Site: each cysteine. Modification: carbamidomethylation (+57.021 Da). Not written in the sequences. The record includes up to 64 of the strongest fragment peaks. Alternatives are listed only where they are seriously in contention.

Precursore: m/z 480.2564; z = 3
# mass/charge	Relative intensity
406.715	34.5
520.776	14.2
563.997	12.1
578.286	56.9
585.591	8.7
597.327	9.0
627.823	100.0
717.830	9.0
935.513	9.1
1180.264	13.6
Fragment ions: {"y7²⁺": 406.715, "y9²⁺ +LD": 520.776, "y10²⁺ +D": 578.286, "y11²⁺ +V": 627.823}
Peptide call: ALVDLDGRYFGGR
P(correct): 0.90
Mods: none; Matched intensity: 77%; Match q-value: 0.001; Order not fixed by the main ion series: A1-L2, L5-D6, G7-R13

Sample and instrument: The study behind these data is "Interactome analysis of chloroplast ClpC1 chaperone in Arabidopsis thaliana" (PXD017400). The sample was obtained from Arabidopsis thaliana. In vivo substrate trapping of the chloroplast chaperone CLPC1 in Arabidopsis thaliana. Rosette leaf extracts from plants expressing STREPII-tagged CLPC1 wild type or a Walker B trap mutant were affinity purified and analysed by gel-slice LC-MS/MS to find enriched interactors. Sample conditions: material: rosette leaf, StrepTactin affinity eluate. The proteins had been digested by trypsin. Instrument: Q Exactive.